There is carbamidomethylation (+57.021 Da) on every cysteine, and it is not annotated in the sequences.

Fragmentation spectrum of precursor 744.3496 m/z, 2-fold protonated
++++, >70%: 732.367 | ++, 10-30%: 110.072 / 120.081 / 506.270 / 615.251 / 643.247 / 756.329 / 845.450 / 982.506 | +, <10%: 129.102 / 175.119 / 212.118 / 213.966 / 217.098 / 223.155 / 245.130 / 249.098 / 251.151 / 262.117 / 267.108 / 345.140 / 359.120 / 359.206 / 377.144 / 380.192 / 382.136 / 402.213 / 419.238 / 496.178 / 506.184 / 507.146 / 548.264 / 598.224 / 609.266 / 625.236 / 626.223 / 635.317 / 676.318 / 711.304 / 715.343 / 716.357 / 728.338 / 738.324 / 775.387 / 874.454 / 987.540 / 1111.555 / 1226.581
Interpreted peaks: 732.367 [y6] | 643.247 [b5] | 845.450 [y7] | 506.270 [y4] | 615.251 [a5] | 110.072 [H immonium] | 120.081 [F immonium] | 756.329 [b6] | 982.506 [y8] | 728.338 [a6] | 175.119 [y1] | 267.108 [internal-EH] | 382.136 [internal-DEH] | 223.155 [internal-HI-CO] | 377.144 [b3] | 419.238 [y3] | 251.151 [internal-HI] | 380.192 [internal-EHI] | 402.213 [y3-NH3] | 262.117 [b2] | 715.343 [y6-NH3] | 496.178 [internal-NDEH] | 1226.581 [y10] | 249.098 [internal-EH-H2O] | 506.184 [b4] | 626.223 [b5-NH3] | 1111.555 [y9] | 625.236 [b5-H2O] | 635.317 [y5] | 245.130 [internal-PF] | 359.120 [internal-NDE] | 738.324 [b6-H2O]
Match: FNDEHIPESPFR [0.99]
Bonds covered: 9 of 11
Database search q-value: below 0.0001
Protein match: Uncharacterized protein (DPMN_118122, A0A9D4JN80)
Residues: 3506-3517
Species: Dreissena polymorpha
Neutral mass: 1486.685 Da

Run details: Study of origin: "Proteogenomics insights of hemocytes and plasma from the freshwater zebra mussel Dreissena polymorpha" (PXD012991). Origin (species): Dreissena polymorpha. Cleaved with trypsin. Data acquired on Q Exactive.